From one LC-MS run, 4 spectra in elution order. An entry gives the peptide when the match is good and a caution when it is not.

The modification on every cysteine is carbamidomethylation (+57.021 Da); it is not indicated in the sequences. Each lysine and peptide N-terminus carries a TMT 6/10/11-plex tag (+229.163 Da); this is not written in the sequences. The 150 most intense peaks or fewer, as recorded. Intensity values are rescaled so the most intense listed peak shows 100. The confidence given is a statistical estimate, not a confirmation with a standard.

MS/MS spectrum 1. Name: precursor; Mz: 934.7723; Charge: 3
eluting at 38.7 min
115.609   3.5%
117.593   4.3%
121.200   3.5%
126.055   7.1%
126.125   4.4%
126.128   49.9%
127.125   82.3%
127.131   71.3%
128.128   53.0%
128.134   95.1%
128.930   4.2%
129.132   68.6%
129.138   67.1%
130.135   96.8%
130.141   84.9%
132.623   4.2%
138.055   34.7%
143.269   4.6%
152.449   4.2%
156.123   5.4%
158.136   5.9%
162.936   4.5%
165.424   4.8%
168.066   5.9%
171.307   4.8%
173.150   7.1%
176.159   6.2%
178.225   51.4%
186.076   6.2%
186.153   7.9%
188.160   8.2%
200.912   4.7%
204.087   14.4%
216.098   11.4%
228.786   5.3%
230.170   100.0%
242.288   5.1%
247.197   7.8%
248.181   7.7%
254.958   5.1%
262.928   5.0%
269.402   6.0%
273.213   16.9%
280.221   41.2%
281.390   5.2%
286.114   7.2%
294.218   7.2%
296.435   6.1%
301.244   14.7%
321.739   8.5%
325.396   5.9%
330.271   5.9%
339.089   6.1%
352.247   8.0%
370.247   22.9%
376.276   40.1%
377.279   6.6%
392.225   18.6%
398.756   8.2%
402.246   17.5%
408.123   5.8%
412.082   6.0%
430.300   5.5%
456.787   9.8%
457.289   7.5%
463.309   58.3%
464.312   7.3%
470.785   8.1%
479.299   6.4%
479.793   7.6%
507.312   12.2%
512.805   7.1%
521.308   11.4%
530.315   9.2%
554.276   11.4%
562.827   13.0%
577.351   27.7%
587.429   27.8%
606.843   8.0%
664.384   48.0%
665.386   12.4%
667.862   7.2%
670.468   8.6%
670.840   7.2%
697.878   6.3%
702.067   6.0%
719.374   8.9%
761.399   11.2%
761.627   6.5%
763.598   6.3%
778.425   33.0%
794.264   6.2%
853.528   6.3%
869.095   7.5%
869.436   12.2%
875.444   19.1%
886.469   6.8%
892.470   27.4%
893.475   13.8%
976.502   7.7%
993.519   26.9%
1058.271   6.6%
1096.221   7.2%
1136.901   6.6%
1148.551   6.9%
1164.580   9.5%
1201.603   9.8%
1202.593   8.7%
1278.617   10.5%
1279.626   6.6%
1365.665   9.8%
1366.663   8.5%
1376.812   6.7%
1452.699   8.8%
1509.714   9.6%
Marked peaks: y1 (376.276), y2 (463.309), y3 (577.351), y4 (664.384), y5 (778.425), y6 (892.470), y7 (993.519), y9 (1164.580), y11 (1278.617), y12 (1365.665), y13 (1452.699), b1 (587.429), b1^2 (294.218), y5-17 (761.399), y6-17 (875.444), b2-64 (670.468), b3-98^2 (402.246), internal-GGGN (286.114), whole tag (230.170), tag reporter (126.125), tag reporter (126.128), tag reporter (127.125), tag reporter (127.131), tag reporter (128.128), tag reporter (128.134), tag reporter (129.132), tag reporter (129.138), tag reporter (130.135), tag reporter (130.141), y1 isotope (377.279), y2 isotope (464.312), y4 isotope (665.386), y6 isotope (893.475), y11 isotope (1279.626), y12 isotope (1366.663)
Sequences that fit:
1) KM[Oxidation]S[Phospho]GGSTM[Oxidation]SSGGGNTNNSNSK	70%
2) KM[Oxidation]SGGS[Phospho]TM[Oxidation]SSGGGNTNNSNSK	10%
3) KM[Oxidation]SGGST[Phospho]M[Oxidation]SSGGGNTNNSNSK	5%
4) KM[Oxidation]SGGSTM[Oxidation]S[Phospho]SGGGNTNNSNSK	5%
Source protein: LIM domain-binding protein 1 (Ldb1, P70662)

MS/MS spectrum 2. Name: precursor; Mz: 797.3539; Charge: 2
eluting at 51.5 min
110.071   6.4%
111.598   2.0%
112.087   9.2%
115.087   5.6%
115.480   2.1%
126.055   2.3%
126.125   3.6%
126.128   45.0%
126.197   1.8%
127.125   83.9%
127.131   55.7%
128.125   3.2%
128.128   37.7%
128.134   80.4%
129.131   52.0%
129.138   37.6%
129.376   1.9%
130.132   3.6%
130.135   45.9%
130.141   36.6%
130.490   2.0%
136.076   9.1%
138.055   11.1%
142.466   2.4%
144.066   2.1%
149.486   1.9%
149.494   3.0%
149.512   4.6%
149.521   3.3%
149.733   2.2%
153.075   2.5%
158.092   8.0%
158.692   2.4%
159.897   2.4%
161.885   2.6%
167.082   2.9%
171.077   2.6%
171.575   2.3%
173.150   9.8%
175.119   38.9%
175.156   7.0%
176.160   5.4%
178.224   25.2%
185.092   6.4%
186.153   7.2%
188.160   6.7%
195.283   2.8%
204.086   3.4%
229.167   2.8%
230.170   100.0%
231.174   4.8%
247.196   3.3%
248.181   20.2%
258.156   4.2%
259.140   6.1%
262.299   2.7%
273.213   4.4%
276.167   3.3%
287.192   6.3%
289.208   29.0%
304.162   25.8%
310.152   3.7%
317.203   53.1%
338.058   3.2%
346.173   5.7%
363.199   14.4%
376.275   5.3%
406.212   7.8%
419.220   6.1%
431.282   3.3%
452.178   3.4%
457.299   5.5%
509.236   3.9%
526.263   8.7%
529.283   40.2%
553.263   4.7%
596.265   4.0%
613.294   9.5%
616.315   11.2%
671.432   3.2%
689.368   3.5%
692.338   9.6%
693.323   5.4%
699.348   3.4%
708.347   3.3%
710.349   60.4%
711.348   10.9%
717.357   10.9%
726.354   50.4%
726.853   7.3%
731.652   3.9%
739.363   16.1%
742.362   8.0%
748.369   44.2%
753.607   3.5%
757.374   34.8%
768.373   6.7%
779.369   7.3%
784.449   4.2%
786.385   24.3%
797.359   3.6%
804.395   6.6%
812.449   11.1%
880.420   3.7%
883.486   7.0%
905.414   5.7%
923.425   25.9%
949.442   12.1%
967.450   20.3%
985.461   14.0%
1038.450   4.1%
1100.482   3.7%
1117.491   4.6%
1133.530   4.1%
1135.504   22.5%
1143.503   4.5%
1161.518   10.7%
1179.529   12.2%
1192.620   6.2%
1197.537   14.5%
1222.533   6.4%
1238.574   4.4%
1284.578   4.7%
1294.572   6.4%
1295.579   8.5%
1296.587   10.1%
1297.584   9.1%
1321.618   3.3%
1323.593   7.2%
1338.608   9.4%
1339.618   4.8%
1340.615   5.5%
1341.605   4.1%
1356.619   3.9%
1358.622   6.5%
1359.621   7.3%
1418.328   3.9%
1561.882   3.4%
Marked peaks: y1 (175.119), y2 (276.167), y3 (363.199), y4 (526.263), y5 (613.294), y6 (710.349), b1 (317.203), b3 (529.283), b4 (616.315), b5 (717.357), y1-17 (158.092), y2-18 (258.156), y2-17 (259.140), y3-17 (346.173), y4-17 (509.236), y5-17 (596.265), y6-18 (692.338), y6-17 (693.323), y7-98 (779.369), y8-98 (880.420), y9-98 (967.450), y11-98 (1179.529), b5-18 (699.348), b6-98 (786.385), b9-98 (1133.530), b11-98 (1321.618), a1 (289.208), a5 (689.368), precursor-98^2 (748.369), precursor^2 (797.359), R-17 immonium (112.087), Y immonium (136.076), whole tag (230.170), tag reporter (126.125), tag reporter (126.128), tag reporter (127.125), tag reporter (127.131), tag reporter (128.125), tag reporter (128.128), tag reporter (128.134), tag reporter (129.131), tag reporter (129.138), tag reporter (130.132), tag reporter (130.135), tag reporter (130.141), whole tag isotope (231.174), y6 isotope (711.348)
Sequences that fit:
1) SPDSTS[Phospho]PSYSTR	98%
Share of listed intensity explained: 62% | Source protein: Trafficking protein particle complex subunit 12 (Trappc12, Q8K2L8) | Order not shown by the fragments: P2-D3

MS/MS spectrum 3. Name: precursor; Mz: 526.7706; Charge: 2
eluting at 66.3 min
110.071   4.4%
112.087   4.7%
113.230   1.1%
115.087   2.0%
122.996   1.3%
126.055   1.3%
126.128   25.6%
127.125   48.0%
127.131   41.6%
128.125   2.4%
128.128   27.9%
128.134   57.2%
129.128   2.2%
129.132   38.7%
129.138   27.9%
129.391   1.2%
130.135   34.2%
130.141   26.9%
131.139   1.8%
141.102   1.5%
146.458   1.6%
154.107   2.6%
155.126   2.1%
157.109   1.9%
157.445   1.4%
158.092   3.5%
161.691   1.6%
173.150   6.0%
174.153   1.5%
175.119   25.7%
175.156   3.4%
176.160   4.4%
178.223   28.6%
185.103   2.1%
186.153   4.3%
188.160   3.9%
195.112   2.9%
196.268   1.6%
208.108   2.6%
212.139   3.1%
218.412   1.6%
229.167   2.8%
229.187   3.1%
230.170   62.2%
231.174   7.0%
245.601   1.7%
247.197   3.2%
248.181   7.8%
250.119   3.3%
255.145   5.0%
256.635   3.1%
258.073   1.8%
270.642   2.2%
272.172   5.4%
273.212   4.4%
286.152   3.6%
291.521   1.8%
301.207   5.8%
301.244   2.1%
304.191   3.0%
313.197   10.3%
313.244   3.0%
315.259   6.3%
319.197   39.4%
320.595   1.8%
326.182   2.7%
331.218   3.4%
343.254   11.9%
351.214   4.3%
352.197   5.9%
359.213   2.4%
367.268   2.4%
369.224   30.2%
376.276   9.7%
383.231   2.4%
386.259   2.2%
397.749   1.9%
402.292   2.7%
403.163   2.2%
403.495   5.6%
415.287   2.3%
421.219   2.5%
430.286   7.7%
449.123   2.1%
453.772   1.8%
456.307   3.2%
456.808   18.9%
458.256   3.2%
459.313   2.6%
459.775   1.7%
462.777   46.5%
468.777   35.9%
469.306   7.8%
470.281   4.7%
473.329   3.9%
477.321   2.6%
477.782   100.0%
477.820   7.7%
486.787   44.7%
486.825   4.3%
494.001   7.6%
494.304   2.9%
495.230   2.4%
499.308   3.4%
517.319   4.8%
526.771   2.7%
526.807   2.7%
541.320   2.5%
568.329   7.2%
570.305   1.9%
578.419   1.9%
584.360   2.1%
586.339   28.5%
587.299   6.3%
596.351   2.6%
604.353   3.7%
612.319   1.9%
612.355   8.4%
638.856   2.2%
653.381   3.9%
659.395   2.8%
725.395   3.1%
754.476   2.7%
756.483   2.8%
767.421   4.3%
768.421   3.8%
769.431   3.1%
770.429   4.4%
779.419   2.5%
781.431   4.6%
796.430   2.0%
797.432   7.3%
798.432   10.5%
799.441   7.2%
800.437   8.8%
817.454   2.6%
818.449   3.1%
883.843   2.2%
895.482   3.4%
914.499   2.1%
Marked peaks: y1 (175.119), y2 (272.172), y3 (369.224), b1 (343.254), b2 (430.286), b3 (517.319), y1-18 (157.109), y1-17 (158.092), y2-17 (255.145), y3-18 (351.214), y3-17 (352.197), b3-18 (499.308), b4-98 (586.339), a1 (315.259), a2 (402.292), precursor-98^2 (477.782), precursor^2 (526.771), R-17 immonium (112.087), whole tag (230.170), tag reporter (126.128), tag reporter (127.125), tag reporter (127.131), tag reporter (128.125), tag reporter (128.128), tag reporter (128.134), tag reporter (129.128), tag reporter (129.132), tag reporter (129.138), tag reporter (130.135), tag reporter (130.141), tag reporter (131.139), whole tag isotope (231.174)
Sequences that fit:
1) LSSS[Phospho]PPR	95%
Share of listed intensity explained: 54% | Order not shown by the fragments: none

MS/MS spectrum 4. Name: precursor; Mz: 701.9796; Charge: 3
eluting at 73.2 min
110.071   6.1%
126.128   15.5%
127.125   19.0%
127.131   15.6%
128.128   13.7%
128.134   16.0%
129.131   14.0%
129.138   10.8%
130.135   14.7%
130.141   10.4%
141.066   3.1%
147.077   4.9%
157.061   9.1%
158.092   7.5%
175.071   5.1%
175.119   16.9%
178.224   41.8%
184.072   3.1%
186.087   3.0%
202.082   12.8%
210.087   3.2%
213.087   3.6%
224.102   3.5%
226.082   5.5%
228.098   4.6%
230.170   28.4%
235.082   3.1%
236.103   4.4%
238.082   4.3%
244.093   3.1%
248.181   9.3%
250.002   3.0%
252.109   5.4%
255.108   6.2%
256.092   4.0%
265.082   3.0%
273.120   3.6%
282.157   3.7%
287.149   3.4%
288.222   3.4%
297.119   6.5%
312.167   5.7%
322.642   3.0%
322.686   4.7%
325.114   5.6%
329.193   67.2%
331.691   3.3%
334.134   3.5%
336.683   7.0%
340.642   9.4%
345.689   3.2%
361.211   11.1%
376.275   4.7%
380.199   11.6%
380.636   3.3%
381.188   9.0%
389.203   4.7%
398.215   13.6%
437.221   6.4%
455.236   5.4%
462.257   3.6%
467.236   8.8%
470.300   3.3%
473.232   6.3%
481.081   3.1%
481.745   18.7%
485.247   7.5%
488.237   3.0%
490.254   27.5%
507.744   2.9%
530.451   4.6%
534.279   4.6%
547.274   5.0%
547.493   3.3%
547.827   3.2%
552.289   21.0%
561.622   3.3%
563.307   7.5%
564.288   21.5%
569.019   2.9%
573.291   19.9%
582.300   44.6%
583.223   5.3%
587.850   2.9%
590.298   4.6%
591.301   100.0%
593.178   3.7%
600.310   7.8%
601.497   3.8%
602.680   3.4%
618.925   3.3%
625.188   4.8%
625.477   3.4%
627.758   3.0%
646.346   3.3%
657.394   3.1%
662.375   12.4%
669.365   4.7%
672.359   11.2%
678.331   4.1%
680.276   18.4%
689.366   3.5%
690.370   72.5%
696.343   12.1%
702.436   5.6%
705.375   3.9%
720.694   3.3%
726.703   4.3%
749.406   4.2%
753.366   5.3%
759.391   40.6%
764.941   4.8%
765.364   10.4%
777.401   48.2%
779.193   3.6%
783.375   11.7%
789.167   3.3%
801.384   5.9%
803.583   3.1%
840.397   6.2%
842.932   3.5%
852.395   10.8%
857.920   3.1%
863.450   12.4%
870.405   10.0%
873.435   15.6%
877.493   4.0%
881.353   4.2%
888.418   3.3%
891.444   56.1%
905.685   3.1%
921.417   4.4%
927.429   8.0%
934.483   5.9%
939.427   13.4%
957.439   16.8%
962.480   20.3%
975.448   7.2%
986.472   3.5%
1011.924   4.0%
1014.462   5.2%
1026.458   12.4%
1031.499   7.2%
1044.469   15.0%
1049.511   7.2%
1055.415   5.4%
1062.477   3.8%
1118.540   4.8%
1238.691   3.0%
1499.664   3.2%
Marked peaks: y1 (175.119), y3 (329.193), y5 (583.223), y6 (680.276), y6^2 (340.642), y8 (881.353), y10 (1055.415), b1 (361.211), b2 (490.254), b3 (591.301), b4 (690.370), b5 (777.401), b6 (891.444), b7 (962.480), b8 (1049.511), y1-17 (158.092), y3-17 (312.167), y4-98 (398.215), y5-98 (485.247), y6-98 (582.300), y7-98 (696.343), y8-98 (783.375), y9-98 (870.405), y10-98 (957.439), y11-98 (1044.469), b3-18 (573.291), b4-18 (672.359), b5-18 (759.391), b6-18 (873.435), b8-18 (1031.499), b9-18 (1118.540), a2 (462.257), a3 (563.307), a4 (662.375), a5 (749.406), a6 (863.450), a7 (934.483), internal-SS-28 (147.077), internal-SS-18 (157.061), internal-SS (175.071), internal-SN-18 (184.072), internal-NA (186.087), internal-SN (202.082), internal-SNA-18 (255.108), internal-SNA (273.120), whole tag (230.170), tag reporter (126.128), tag reporter (127.125), tag reporter (127.131), tag reporter (128.128), tag reporter (128.134), tag reporter (129.131), tag reporter (129.138), tag reporter (130.135), tag reporter (130.141)
Sequences that fit:
1) METVSNASSSSNPSS[Phospho]PGR	98%
Share of listed intensity explained: 64% | Source protein: Sister chromatid cohesion protein PDS5 homolog B (Pds5b, Q4VA53) | Order not shown by the fragments: S11-N12, S14-S15, P16-G17

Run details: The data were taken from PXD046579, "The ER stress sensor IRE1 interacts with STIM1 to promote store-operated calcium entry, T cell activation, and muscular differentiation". The analysed material came from Mus musculus. Conditions of this sample: strain: mouse embryonic fibroblasts; material: cells; medium: 25 mM glucose medium; extract: Fe-NTA phosphopeptide enrichment; mixed genotypes: IRE1 knockout and IRE1 knockout with IRE1-HA re-expression. Digestion protease: trypsin. The mass spectrometer used was Orbitrap Fusion Lumos, with HCD as the fragmentation method.